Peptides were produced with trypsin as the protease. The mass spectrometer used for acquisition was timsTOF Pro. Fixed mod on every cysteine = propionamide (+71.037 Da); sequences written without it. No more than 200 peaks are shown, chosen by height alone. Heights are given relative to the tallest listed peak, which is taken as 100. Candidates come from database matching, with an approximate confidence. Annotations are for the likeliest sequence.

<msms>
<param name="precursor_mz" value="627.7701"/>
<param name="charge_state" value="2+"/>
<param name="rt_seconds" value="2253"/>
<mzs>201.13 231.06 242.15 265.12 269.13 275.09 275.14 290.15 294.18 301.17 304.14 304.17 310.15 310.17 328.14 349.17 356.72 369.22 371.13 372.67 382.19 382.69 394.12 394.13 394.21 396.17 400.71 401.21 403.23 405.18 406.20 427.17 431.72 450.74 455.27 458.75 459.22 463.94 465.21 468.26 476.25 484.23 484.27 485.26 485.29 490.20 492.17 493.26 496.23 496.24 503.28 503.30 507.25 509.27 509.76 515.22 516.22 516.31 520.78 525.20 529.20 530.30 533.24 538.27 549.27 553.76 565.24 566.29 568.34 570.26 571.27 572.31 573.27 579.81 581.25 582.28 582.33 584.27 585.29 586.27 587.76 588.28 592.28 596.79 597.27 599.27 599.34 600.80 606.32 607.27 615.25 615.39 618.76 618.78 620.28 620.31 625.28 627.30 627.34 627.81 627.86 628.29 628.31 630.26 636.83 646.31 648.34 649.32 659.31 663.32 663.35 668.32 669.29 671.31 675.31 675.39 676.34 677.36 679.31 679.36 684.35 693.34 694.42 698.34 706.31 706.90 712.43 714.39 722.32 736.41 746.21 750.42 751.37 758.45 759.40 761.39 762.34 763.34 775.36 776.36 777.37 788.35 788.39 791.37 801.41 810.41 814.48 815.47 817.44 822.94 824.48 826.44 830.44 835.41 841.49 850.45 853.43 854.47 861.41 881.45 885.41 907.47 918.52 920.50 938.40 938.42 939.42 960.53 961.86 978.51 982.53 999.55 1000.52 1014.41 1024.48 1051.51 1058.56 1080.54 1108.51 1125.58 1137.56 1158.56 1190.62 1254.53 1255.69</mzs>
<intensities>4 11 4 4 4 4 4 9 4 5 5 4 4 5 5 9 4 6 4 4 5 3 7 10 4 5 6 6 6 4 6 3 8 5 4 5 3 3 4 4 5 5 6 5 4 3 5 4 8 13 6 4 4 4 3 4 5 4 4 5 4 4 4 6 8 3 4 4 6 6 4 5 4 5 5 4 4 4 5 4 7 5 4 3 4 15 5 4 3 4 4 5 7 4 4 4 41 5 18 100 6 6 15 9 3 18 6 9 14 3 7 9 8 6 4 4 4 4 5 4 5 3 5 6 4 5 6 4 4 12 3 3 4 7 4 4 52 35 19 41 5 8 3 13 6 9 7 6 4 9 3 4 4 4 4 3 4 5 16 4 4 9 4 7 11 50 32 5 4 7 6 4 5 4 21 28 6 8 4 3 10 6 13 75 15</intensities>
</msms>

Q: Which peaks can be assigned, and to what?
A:
mz,ion
349.17,y2 +CR
496.23,y3 +F
625.28,y4 +E
762.34,y5 +H
861.41,y6 +V
1024.48,y7 +Y
570.26,y8++ +D
231.06,b2 +DD
394.13,b3 +Y
630.26,b5 +VH
607.27,y4-H2O
304.14,y4-H2O++
372.67,y5-H2O++
618.76,p-H2O++
1254.53,p
763.34,y5 isotope

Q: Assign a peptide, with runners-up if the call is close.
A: DDYVHEFCR
P(correct): 99%